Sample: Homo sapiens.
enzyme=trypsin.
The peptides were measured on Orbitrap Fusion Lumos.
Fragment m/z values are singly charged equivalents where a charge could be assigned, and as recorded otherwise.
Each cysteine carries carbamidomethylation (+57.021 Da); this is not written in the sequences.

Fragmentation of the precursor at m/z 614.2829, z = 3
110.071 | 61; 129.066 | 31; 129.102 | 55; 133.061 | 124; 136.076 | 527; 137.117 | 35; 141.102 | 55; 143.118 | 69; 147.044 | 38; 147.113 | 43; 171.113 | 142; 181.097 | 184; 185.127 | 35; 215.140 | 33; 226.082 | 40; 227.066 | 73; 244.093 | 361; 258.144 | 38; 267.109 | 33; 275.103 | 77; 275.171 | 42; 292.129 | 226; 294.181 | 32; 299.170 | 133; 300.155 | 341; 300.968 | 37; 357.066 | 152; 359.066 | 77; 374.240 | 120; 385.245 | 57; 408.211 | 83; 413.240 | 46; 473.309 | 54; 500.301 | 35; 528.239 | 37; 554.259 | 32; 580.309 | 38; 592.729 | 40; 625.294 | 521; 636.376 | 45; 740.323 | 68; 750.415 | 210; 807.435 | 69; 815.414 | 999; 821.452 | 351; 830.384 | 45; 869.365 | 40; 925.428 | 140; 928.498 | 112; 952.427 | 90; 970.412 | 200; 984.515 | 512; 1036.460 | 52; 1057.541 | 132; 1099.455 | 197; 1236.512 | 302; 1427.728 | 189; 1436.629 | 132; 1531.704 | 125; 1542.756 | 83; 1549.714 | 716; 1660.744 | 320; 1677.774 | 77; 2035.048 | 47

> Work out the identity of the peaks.
y1 = 185.127, y2 = 299.170, y4 = 528.239, y5 = 625.294, y6 = 740.323, y7 = 869.365, y8 = 970.412, y9 = 1099.455, y10 = 1236.512, y12 = 1436.629, y13 = 1549.714, y14 = 1677.774, b2 = 292.129, y13-H2O = 1531.704, y14-NH3 = 1660.744, y14-H2O^2 = 830.384, b2-NH3 = 275.103, internal HE = 267.109, imm H = 110.071, imm Y = 136.076

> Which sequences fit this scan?
YQLSIHETEDPNDNR(+10) - 99%

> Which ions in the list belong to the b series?
b2.

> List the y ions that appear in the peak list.
y1, y2, y4, y5, y6, y7, y8, y9, y10, y12, y13 and y14.

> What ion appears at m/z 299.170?
m/z 299.170 is labelled y2, which refers to the last 2 residues (NR), charge 1+.

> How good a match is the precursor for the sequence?
From the calculated m/z, 614.2827, an error of +0.3 ppm follows.